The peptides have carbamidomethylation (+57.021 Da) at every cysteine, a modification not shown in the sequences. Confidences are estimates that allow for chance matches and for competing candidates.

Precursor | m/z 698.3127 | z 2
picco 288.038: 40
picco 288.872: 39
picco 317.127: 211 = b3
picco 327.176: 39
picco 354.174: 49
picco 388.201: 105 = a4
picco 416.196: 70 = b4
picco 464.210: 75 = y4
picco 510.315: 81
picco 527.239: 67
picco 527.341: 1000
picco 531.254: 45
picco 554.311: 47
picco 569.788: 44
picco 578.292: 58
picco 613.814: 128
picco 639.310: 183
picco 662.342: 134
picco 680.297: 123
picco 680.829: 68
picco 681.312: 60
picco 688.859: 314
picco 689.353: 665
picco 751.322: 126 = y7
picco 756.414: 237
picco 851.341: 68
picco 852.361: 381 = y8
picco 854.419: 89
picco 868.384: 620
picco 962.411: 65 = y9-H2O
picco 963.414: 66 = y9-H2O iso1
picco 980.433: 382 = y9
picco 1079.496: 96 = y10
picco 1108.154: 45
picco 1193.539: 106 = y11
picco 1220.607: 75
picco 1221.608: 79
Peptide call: AMNVQTATDSSDR
Confidence: 99%
Mods: none | Share of listed intensity explained: 28% | From protein: Peptidase, M20 (Glutamate carboxypeptidase) family (MXAN_0543, Q1DEW1) | Organism: Myxococcus xanthus | Precursor neutral mass: 1394.611 Da | Order not shown by the fragments: A1-M2, A7-D9, S10-R13

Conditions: Sample: Myxococcus xanthus DK 1622. The proteins were cleaved with trypsin. Fragmentation was carried out by HCD, with Orbitrap Exploris 480 as the instrument.